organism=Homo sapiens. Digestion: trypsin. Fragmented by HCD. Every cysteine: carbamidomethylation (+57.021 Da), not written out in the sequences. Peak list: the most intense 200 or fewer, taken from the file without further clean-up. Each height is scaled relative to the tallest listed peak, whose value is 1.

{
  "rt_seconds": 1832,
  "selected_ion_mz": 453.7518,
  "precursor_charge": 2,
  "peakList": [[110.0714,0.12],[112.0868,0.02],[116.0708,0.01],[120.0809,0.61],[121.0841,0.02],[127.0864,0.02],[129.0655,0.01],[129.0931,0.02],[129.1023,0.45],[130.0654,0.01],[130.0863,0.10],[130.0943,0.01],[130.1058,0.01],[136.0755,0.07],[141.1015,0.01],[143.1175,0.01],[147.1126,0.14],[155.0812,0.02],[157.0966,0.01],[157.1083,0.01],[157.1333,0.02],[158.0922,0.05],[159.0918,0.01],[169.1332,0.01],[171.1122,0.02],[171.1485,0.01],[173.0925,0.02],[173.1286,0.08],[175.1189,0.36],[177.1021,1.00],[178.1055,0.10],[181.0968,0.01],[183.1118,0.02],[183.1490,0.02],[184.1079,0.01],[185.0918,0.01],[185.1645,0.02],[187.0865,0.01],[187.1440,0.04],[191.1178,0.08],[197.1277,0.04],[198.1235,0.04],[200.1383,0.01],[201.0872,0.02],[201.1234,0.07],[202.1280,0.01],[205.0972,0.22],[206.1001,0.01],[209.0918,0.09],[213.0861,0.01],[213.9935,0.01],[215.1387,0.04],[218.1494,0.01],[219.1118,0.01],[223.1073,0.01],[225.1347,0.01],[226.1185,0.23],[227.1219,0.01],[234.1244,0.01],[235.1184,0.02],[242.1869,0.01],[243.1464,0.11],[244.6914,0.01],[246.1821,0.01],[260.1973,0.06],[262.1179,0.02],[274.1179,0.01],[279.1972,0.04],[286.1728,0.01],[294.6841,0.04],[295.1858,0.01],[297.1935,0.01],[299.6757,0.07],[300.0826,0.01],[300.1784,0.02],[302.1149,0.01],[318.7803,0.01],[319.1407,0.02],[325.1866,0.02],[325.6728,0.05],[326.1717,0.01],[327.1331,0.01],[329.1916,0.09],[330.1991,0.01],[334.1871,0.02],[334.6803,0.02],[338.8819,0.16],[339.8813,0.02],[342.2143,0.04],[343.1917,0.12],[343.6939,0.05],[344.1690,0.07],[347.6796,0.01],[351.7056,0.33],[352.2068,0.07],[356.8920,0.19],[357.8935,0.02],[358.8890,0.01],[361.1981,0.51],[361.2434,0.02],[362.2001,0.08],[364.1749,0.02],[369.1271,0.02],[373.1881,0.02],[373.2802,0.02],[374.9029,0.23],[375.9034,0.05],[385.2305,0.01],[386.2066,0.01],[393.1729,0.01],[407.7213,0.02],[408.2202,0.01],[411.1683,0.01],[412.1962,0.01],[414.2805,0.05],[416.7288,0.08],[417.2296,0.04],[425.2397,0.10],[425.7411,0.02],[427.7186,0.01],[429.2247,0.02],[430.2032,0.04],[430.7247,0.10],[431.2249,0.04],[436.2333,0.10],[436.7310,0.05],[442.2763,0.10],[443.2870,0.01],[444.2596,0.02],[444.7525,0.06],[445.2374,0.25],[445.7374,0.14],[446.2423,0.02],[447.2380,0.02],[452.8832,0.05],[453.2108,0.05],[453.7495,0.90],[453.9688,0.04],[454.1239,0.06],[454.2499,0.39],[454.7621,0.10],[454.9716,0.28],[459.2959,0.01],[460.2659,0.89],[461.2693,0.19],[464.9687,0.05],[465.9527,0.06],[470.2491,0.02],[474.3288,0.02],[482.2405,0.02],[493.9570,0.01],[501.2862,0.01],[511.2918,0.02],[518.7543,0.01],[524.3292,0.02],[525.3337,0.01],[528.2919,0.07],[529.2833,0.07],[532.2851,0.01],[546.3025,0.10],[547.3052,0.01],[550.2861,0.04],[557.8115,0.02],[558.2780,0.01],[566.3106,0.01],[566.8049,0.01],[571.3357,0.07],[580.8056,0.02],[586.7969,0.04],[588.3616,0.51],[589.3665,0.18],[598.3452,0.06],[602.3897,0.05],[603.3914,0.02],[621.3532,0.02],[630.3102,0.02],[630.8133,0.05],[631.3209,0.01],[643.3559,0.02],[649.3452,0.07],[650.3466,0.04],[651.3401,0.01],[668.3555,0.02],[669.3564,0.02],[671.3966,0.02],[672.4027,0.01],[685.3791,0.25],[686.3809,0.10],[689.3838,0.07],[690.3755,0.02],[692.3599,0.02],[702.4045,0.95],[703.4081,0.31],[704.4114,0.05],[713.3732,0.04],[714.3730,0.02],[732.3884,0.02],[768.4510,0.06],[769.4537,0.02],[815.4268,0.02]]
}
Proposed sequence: GFNKVWR (very strong)
PTMs: none
Elemental formula: C43H63N13O9
Theoretical neutral mass: 905.4872 Da
Precursor error: +2.1 ppm
From protein: Paired amphipathic helix protein Sin3a (SIN3A, Q96ST3)
Species: Homo sapiens
Measured neutral mass: 905.489 Da
Stretches of unproven order: none
Peak assignments: 177.1021 (a2), 702.4045 (y5), 453.7495 (prec^2), 460.2659 (y3), 120.0809 (imm. F), 588.3616 (y4), 361.1981 (y2), 454.2499 (prec^2 M+1), 175.1189 (y1), 351.7056 (y5^2), 703.4081 (y5 M+1), 685.3791 (y5-NH3), 445.2374 (prec-NH3^2), 205.0972 (b2), 461.2693 (y3 M+1), 589.3665 (y4 M+1), 445.7374 (prec-NH3^2 M+1), 343.1917 (y5-NH3^2), 243.1464 (int NK), 686.3809 (y5-NH3 M+1), 178.1055 (a2 M+1), 546.3025 (b5), 425.2397 (y6^2), 362.2001 (y2 M+1), 416.7288 (y6-NH3^2), 352.2068 (y5^2 M+1), 344.1690 (y2-NH3), 571.3357 (y4-NH3), 528.2919 (b5-H2O), 343.6939 (y5-NH3^2 M+1), 158.0922 (y1-NH3), 704.4114 (y5 M+2), 294.6841 (y4^2), 342.2143 (int NKV), 417.2296 (y6-NH3^2 M+1), 319.1407 (b3), 446.2423 (prec-NH3^2 M+2), 262.1179 (int FN), 425.7411 (y6^2 M+1), 121.0841 (imm. F M+1), 112.0868 (imm. R-NH3), 429.2247 (b4-H2O), 447.2380 (b4), 732.3884 (b6), 187.0865 (b2-H2O), 547.3052 (b5 M+1), 159.0918 (imm. W), 206.1001 (b2 M+1), 157.1083 (y1-H2O), 234.1244 (int FN-CO), 286.1728 (y4-NH3^2), 295.1858 (y4^2 M+1), 302.1149 (b3-NH3)